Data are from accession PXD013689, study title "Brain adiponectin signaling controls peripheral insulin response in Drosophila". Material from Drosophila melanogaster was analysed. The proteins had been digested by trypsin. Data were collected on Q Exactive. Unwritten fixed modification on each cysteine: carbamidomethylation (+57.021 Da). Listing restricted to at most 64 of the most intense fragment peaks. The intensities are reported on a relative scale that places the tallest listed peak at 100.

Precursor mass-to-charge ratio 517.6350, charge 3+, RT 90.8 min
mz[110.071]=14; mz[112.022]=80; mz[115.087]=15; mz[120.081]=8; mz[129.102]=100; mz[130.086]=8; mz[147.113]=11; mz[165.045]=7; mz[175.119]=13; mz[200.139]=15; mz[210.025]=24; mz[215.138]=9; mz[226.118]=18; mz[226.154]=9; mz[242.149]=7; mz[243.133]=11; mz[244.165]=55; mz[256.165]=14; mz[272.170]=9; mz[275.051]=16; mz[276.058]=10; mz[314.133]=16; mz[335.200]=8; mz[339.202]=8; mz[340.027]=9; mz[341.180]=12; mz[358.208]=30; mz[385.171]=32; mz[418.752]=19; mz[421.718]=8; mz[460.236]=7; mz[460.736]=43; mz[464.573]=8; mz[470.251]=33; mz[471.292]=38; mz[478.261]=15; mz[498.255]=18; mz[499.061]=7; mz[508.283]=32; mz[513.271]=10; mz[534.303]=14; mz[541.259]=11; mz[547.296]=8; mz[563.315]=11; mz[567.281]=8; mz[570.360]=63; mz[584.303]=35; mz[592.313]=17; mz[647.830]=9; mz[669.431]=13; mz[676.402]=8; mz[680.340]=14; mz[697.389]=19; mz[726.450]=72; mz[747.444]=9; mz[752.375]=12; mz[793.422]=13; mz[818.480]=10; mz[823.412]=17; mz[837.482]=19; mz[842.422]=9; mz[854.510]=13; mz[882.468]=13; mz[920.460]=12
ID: AKPTDALQGVVLNPK, 0.99
PTMs: none
Calculated mass: 1549.8828 Da
Error: +0.2 ppm
Intensity explained: 50%
Bond coverage: 11 of 14
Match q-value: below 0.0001
Precursor neutral mass: 1549.883 Da
Residues whose order the peaks leave open: A1-K2, P3-D5
Assigned peaks: y1-18 = 129.10, y1-17 = 130.09, y1 = 147.11, b2 = 200.14, y2-18 = 226.15, y2 = 244.17, int GVV = 256.17, int PTD = 314.13, y3-17 = 341.18, y3 = 358.21, int PTDA = 385.17, y4 = 471.29, int PTDAL = 498.26, b5 = 513.27, b6-17 = 567.28, y5 = 570.36, b6 = 584.30, y6 = 669.43, b7 = 697.39, y7 = 726.45, y8-17 = 837.48, y8 = 854.51, b9 = 882.47